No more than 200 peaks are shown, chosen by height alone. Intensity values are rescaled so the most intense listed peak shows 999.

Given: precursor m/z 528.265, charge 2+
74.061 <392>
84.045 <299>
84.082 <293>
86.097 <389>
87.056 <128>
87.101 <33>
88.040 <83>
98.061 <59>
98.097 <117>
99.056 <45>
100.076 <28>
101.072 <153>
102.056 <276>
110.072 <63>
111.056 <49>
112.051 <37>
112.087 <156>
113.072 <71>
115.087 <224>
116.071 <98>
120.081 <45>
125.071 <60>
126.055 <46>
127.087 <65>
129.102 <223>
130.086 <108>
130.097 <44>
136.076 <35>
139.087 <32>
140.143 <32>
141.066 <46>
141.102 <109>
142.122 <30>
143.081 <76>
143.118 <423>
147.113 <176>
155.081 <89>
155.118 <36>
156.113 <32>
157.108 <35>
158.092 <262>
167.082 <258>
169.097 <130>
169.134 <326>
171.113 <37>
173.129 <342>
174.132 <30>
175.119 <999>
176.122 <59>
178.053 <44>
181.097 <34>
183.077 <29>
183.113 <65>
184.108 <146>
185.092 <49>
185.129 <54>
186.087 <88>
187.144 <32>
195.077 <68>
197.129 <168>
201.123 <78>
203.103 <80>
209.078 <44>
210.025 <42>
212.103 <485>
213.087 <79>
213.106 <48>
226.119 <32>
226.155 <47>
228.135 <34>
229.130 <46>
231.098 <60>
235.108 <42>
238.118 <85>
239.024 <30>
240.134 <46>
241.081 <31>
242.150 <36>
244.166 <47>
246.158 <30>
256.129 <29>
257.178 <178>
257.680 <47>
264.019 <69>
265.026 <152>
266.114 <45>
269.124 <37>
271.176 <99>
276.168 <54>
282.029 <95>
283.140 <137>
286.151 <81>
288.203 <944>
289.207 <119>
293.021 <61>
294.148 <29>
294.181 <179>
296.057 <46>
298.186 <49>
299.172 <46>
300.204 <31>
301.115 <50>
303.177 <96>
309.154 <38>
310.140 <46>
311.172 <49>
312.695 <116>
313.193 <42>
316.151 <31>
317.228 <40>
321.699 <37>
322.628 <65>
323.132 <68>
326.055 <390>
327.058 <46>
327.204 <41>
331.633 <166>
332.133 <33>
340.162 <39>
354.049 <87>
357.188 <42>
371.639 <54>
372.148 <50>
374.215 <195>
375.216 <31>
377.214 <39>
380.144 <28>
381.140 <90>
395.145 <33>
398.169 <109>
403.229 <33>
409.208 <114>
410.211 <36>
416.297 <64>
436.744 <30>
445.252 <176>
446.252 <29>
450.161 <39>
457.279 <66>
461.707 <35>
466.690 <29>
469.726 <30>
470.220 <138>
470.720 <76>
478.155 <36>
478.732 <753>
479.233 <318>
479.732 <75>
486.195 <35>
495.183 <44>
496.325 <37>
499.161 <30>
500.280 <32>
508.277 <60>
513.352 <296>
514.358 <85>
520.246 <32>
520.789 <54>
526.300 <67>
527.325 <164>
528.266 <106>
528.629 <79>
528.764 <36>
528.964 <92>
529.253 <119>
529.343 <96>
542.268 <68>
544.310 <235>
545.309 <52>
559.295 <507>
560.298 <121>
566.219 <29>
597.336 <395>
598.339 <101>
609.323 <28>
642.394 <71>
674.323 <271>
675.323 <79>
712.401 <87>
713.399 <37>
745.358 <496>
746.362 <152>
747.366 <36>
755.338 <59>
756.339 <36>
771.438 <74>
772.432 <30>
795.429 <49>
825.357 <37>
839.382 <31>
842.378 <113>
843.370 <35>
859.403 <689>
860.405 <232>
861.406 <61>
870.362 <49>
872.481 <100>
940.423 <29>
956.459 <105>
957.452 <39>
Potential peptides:
1. VPNADNAAQR (99%)
Molecular formula: C42H70N16O16 | Calculated monoisotopic mass: 1054.5156 Da | Matched intensity: 37% | Source protein: Penicillin-binding protein (MSMEI_6152, I7GAJ8) | Location: 449-458 | Observed mass: 1054.515 Da | Order not shown by the fragments: none
Annotated peaks: 84.045 Imm-Q-17, 87.056 Imm-N, 88.040 Imm-D, 101.072 Imm-Q, 112.087 Imm-R-17, 157.108 y(1)-18, 158.092 y(1)-17, 169.134 a(2), 175.119 y(1), 176.122 y(1) M+1, 197.129 b(2), 283.140 int. PNA, 286.151 y(2)-17, 294.148 b(3)-17, 301.115 int. NAD, 303.177 y(2), 311.172 b(3), 357.188 y(3)-17, 374.215 y(3), 375.216 y(3) M+1, 398.169 int. PNAD, 445.252 y(4), 446.252 y(4) M+1, 469.726 y(9)-18^2, 470.220 y(9)-17^2, 470.720 y(9)-17^2 M+1, 478.732 y(9)^2, 479.233 y(9)^2 M+1, 479.732 y(9)^2 M+2, 528.266 parent^2, 528.764 parent^2 M+1, 542.268 y(5)-17, 559.295 y(5), 560.298 y(5) M+1, 674.323 y(6), 675.323 y(6) M+1, 745.358 y(7), 746.362 y(7) M+1, 747.366 y(7) M+2, 842.378 y(8)-17, 859.403 y(8), 860.405 y(8) M+1, 861.406 y(8) M+2, 956.459 y(9)

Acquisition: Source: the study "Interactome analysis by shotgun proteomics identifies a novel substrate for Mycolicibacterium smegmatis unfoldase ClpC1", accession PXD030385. Sample from Mycolicibacterium smegmatis MC2 155. Digestion enzyme: trypsin. Instrument for these spectra: Q Exactive.